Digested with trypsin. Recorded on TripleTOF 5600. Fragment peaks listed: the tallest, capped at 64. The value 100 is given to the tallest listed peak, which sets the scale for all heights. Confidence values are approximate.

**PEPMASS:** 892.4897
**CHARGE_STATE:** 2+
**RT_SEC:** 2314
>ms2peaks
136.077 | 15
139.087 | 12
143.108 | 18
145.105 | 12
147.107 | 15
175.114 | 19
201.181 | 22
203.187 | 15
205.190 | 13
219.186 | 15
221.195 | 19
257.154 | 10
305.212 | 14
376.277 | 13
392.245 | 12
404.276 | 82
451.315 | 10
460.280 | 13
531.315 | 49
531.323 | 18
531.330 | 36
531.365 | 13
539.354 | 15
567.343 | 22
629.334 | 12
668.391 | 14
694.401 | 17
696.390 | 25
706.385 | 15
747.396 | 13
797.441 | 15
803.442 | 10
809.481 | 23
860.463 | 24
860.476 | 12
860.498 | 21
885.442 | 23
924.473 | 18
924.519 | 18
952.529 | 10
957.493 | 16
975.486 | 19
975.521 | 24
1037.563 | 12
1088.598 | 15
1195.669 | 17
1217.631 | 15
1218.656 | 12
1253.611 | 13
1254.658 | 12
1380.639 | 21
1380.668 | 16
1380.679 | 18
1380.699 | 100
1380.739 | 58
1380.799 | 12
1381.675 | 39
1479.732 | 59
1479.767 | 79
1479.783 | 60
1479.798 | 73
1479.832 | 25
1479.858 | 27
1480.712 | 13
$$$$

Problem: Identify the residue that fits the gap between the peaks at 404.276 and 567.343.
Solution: That is a gap of 163.067, so it matches tyrosine (Y) (residue mass 163.063).

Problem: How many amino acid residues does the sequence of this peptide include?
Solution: Residue count: 13.

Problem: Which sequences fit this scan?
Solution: [iTRAQ8plex]-VYEIDITDASVVR (confident)

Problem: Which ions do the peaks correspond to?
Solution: {"Imm-Y": 136.08, "whole tag": 305.21, "b1+": 404.28, "y4+": 460.28, "y5+": 531.32, "a2+": 539.35, "b2+": 567.34, "y6-NH3+": 629.33, "a3+": 668.39, "b3+": 696.39, "y7+": 747.40, "b4+": 809.48, "y8+": 860.48, "y9-H2O+": 957.49, "y9+": 975.52, "b6+": 1037.56, "y10+": 1088.60, "y11+": 1217.63, "y12+": 1380.70}

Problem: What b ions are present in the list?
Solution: b1, b2, b3, b4 and b6.